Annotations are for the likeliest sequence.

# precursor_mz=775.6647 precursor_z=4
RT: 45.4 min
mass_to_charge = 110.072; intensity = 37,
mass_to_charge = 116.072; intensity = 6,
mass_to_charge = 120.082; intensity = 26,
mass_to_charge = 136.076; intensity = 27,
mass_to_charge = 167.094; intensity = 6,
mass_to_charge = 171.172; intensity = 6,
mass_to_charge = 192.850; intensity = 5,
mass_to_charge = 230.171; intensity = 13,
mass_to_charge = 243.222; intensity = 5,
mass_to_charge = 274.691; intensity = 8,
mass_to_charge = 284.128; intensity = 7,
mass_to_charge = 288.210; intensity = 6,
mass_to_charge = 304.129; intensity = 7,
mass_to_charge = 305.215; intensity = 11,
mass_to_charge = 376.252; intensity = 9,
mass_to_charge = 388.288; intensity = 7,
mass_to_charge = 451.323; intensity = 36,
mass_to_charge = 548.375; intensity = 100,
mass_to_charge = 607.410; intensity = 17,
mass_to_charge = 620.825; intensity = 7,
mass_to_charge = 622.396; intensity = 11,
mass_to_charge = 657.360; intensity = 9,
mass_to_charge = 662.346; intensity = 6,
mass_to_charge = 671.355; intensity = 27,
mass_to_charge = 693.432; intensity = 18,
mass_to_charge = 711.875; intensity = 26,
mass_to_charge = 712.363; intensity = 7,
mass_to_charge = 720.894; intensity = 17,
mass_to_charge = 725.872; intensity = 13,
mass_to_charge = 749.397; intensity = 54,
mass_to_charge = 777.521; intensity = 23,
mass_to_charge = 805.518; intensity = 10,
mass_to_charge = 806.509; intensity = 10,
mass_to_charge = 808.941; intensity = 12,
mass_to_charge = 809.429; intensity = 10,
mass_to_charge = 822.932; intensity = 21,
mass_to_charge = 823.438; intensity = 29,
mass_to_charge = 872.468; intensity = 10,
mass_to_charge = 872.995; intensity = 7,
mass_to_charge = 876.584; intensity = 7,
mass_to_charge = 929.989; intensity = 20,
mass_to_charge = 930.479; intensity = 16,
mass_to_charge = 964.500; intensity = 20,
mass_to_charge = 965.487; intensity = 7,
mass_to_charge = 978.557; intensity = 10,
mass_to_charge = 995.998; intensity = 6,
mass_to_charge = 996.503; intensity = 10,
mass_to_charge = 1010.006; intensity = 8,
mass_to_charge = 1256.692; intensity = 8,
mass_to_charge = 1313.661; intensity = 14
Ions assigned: 451.323 y1 | 548.375 y2 | 274.691 y2^2 | 805.518 y5 | 620.825 b8^2 | 671.355 b9^2 | 720.894 b10^2 | 749.397 b11^2 | 822.932 b12^2 | 872.468 b13^2 | 929.989 b14^2 | 1010.006 b15^2 | 662.346 b9-H2O^2 | 711.875 b10-H2O^2 | 712.363 b10-NH3^2 | 120.082 immonium F | 136.076 immonium Y | 305.215 intact tag | 823.438 b12^2+i
Top candidate: [TMTpro]-ERPQPAPC[Carbamidomethyl]TVGFVDC[Carbamidomethyl]LYGTVPK[TMTpro]
ID confidence: near certain, 99%
PTMs: a TMTpro tag on the N-terminus, carbamidomethylation on C8, carbamidomethylation on C15 and a TMTpro tag on K22
Monoisotopic mass: 3098.6178 Da
Precursor error: +3.8 ppm
Share of listed intensity explained: 57%
Bond coverage: 11 of 21
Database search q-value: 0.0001
Organism: Mus musculus
Order not fixed by the main ion series: E1-C8, L16-Y17, G18-V20

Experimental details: Organism(s): Mus musculus. Recorded for this sample: material: medial prefrontal cortex. Digest: trypsin. Which instrument? Orbitrap Fusion Lumos.